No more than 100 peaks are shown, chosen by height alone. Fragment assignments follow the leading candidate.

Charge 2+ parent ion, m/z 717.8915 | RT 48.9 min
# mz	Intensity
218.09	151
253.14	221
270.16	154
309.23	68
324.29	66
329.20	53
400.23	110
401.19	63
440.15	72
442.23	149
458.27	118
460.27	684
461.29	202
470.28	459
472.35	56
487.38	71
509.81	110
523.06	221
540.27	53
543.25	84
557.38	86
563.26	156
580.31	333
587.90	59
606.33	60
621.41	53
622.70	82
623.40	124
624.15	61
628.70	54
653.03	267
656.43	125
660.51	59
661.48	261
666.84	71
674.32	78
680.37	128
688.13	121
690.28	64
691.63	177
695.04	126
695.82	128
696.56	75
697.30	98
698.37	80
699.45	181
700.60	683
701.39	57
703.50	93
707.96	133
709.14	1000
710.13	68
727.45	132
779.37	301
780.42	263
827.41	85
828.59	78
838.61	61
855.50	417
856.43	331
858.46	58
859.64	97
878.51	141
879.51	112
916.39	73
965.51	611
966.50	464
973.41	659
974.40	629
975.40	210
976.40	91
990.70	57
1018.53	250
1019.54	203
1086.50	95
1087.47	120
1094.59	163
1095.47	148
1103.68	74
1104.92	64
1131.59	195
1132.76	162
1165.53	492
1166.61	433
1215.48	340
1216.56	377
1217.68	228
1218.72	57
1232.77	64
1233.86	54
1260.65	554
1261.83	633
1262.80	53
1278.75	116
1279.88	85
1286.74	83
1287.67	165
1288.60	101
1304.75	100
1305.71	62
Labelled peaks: 253.14 (b2-NH3), 270.16 (b2), 324.29 (b3-NH3), 400.23 (y3-NH3), 442.23 (a4), 470.28 (b4), 509.81 (b9++), 540.27 (b5-NH3), 557.38 (b5), 563.26 (y4-NH3), 580.31 (y4), 656.43 (b6), 661.48 (y11++), 690.28 (y5-H2O), 699.45 (a7), 709.14 (prec-H2O++), 727.45 (b7), 779.37 (y6), 855.50 (b8), 878.51 (y7), 965.51 (y8), 966.50 (y8 iso1), 1018.53 (b9), 1019.54 (b9 iso1), 1094.59 (y9), 1103.68 (a10), 1131.59 (b10), 1132.76 (b10 iso1), 1165.53 (y10), 1166.61 (y10 iso1), 1260.65 (b11)
Best match: LRAESVAQYLER
Confidence: 99%
Formula: C62H103N19O20; Calculated monoisotopic mass: 1433.7627 Da; Mass error: +4.0 ppm; Explained intensity: 44%; Bond coverage: 11 of 11; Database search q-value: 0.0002; Stretches of unproven order: none

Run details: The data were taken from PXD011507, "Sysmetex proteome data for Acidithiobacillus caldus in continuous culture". Sample origin: Acidithiobacillus caldus. The sample: strain: DSM 8584; genome: GCF_000175575.2; setting: axenic continuous culture, 38 °C; medium: Mackintosh basal salt medium with 5 mM potassium tetrathionate, pH 2.0. Digestion enzyme: trypsin. Peptides were fragmented with CID and the spectra were recorded on LTQ Orbitrap Elite. Low-resolution MS/MS; allow 0.5 m/z on fragment masses.